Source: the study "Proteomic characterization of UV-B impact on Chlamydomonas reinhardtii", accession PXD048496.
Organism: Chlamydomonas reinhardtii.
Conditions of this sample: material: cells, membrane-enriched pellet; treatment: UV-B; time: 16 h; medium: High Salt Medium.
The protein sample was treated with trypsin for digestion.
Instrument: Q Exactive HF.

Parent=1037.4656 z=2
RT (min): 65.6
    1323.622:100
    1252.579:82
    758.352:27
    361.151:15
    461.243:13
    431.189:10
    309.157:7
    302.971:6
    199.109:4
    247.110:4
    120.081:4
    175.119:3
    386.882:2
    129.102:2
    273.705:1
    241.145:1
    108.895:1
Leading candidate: [Formyl]-AFNPTQAEETYSM[Oxidation]VTANR (0.40) / something else (0.60)
Fragment annotation: 120.08 = immonium F, 175.12 = y1, 247.11 = b2, 361.15 = b3, 461.24 = y4, 758.35 = b7, 1252.58 = y11-CH4SO, 1323.62 = y12-CH4SO